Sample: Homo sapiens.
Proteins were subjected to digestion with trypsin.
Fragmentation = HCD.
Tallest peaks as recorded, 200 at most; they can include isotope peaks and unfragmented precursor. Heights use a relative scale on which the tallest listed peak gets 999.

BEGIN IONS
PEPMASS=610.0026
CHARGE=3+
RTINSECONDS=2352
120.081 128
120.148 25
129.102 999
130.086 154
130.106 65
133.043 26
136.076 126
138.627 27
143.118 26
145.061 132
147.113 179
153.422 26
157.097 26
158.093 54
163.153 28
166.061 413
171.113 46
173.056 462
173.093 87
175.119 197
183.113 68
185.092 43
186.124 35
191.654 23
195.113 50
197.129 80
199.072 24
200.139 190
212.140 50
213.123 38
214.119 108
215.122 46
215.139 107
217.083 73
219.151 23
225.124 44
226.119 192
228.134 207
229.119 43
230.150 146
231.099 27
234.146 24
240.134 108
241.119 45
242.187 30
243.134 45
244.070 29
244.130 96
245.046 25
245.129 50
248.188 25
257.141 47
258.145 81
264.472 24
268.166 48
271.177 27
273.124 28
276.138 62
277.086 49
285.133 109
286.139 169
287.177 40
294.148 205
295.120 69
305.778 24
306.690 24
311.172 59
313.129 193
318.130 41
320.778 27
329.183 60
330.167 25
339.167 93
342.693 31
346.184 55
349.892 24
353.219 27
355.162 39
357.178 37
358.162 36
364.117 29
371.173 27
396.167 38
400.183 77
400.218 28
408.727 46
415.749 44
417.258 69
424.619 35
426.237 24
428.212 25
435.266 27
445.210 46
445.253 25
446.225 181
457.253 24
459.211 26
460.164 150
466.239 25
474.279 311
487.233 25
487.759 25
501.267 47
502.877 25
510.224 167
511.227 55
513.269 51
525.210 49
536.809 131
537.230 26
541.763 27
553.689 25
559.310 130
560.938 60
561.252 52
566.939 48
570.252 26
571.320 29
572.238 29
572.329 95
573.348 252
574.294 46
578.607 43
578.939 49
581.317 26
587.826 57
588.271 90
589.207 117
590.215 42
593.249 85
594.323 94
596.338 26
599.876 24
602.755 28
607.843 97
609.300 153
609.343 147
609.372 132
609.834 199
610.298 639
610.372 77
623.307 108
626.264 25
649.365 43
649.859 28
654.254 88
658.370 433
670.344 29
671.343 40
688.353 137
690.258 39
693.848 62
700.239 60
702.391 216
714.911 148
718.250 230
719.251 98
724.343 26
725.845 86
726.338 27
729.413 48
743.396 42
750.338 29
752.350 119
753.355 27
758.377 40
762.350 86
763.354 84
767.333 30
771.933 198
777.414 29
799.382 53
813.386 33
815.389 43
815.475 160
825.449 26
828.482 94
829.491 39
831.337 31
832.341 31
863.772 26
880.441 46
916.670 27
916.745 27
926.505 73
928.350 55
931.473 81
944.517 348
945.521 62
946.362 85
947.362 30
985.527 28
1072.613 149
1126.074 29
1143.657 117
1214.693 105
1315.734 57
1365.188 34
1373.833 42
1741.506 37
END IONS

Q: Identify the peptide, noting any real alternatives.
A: (+43.01)-ELNITAAKEIEVGGGRK, secure

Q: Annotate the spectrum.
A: 147.113 = y1, 417.258 = y4, 474.279 = y5, 573.348 = y6, 287.177 = y6²⁺, 702.391 = y7, 815.475 = y8, 944.517 = y9, 1072.613 = y10, 536.809 = y10²⁺, 1143.657 = y11, 572.329 = y11²⁺, 1214.693 = y12, 607.843 = y12²⁺, 1315.734 = y13, 658.370 = y13²⁺, 714.911 = y14²⁺, 771.933 = y15²⁺, 828.482 = y16²⁺, 173.056 = b1, 286.139 = b2, 400.183 = b3, 513.269 = b4, 129.102 = y1-H2O, 130.086 = y1-NH3, 457.253 = y5-NH3, 342.693 = y7-H2O²⁺, 926.505 = y9-H2O, 649.365 = y13-H2O²⁺, 145.061 = a1, 258.145 = a2, 214.119 = int(VGG), 226.119 = int(TAA-H2O), 244.130 = int(TAA), 271.177 = int(AAK), 311.172 = int(NIT-H2O), 329.183 = int(NIT), 400.218 = int(NITA), 130.106 = y1-H2O isotope, 945.521 = y9 isotope

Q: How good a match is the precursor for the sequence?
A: We calculate m/z 610.0023, so the error is +0.5 ppm.

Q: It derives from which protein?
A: Small ribosomal subunit protein eS7 (RPS7, P62081), residues 42 to 58.

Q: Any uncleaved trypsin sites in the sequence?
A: 2 left uncut: after K8 and R16.